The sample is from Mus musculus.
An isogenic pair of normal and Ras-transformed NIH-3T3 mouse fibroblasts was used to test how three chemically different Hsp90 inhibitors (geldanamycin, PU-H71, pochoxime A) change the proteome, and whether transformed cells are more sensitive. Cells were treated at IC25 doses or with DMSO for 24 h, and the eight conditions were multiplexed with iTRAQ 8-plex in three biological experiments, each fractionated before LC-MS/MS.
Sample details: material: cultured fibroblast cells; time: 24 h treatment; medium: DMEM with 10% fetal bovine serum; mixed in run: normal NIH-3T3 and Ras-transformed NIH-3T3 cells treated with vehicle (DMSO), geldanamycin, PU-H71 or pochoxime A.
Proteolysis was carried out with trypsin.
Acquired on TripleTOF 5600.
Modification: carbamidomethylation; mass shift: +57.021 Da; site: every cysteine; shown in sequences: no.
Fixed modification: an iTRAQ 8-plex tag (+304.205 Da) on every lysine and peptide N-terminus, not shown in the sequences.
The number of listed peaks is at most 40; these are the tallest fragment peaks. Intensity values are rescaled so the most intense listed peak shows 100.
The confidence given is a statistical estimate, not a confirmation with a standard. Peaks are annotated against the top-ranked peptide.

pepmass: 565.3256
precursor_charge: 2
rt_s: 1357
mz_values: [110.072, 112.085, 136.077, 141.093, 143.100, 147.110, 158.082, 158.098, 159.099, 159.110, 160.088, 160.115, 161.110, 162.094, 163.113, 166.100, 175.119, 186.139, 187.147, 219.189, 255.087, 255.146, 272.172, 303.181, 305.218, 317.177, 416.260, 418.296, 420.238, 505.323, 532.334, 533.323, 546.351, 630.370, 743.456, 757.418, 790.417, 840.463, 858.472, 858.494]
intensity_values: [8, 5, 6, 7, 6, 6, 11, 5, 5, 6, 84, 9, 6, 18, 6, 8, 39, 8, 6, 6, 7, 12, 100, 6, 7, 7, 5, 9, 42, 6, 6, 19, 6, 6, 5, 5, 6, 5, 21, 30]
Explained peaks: y2 272.172, b1 420.238, y1 175.119, b5 858.494, b2 533.323, y2-NH3 255.146, a2 505.323, b3 630.370, b4 743.456, b5-H2O 840.463
Rank 1: DLPLDPR, probability 99%
Chemical formula: C43[13C]7H84N13[15N]O15
Precursor mass error: -7.0 ppm
Intensity explained: 47%
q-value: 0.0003
Protein: Transport and Golgi organization protein 1 homolog (Mia3, Q8BI84)
Protein's organism: Mus musculus
Observed mass: 1128.637 Da